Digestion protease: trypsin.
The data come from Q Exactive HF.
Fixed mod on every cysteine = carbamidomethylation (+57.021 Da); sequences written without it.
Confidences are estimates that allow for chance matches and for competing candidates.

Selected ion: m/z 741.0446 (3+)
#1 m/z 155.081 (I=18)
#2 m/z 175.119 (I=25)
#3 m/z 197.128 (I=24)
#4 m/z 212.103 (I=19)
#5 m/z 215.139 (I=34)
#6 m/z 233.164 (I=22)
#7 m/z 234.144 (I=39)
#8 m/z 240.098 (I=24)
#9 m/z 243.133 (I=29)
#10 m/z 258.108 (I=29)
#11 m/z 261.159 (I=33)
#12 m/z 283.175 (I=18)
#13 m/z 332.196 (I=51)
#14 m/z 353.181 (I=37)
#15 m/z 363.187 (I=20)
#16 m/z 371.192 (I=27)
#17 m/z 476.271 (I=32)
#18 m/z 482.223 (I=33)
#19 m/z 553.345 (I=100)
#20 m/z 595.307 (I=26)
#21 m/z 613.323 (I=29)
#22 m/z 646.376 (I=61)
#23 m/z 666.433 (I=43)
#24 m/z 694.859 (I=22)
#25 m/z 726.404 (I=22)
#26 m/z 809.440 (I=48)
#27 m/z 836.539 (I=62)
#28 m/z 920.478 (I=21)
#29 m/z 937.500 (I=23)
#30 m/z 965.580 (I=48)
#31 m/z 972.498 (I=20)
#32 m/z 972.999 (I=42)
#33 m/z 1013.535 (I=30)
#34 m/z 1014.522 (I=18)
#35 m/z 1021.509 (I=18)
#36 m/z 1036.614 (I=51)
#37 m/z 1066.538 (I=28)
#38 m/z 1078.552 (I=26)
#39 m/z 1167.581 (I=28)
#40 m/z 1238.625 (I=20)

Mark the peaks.
234.144 y2
363.187 y3
476.271 y4
646.376 y6
809.440 y7
937.500 y8
1066.538 y9
1167.581 y10
1238.625 y11
243.133 b2
371.192 b3
613.323 b5
726.404 b6
920.478 y8-NH3
353.181 b3-H2O
482.223 b4-H2O
595.307 b5-H2O
215.139 a2
240.098 QE-H2O internal
258.108 QE internal

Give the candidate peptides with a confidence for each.
1. ELQELLEQATEQYGILESK: 99%

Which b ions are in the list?
b2, b3, b5 and b6.

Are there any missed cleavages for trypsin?
No missed sites.

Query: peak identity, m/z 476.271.
You are looking at y4 at m/z 476.271, which corresponds to the last 4 residues (LESK), charge 1+.

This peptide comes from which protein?
Nucleoprotein TPR (A0A7M7PX75), residues 316 to 334; the same sequence is also encoded elsewhere (other genes: 4).